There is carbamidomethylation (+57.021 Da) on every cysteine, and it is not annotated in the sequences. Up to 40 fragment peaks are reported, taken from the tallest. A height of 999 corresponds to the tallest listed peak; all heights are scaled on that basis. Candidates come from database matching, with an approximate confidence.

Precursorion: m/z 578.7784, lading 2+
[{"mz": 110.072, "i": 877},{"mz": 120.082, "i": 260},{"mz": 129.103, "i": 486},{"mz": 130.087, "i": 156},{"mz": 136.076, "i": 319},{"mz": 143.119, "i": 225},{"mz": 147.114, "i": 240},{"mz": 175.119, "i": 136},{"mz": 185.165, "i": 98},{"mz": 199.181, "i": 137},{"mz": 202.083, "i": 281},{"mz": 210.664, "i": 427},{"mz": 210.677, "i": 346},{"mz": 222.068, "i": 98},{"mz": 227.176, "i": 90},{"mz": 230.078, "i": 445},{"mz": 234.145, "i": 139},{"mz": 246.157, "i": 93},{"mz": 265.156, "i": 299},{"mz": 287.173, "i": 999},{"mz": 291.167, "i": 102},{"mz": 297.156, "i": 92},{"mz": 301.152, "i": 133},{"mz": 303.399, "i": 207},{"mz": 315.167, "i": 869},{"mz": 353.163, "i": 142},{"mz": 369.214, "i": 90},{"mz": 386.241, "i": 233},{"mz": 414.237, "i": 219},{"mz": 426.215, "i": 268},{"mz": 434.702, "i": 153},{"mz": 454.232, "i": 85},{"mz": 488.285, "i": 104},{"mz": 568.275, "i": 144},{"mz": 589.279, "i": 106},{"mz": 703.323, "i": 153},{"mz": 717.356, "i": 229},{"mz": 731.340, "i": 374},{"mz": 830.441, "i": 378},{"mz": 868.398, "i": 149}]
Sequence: (fo)-FLHYNYGSK
P(correct): 85%
Could also be: something unlisted (15%)
Modifications: formylation on the N-terminus
Elemental formula: C55H73N13O15
Calculated mass: 1155.5349 Da
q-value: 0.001
Stretches of unproven order: F1-L2
Marked peaks:
Imm-H 110.072
Imm-F 120.082
y1-H2O 129.103
y1-NH3 130.087
Imm-Y 136.076
y1 147.114
y2 234.145
y3 291.167
b3 426.215
y7²⁺ 434.702
y4 454.232
y5 568.275
b4 589.279
b5 703.323
y6 731.340
y7 868.398

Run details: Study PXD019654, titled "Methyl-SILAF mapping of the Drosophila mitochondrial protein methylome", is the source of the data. The analysed material came from Drosophila melanogaster. Larvae grown on holidic food with light or isotope-labelled serine; total larval proteins reduced, alkylated, trypsin-digested, desalted on C18; LC-MS/MS on Q Exactive HF. For digestion, trypsin was used. Fragmentation used: HCD.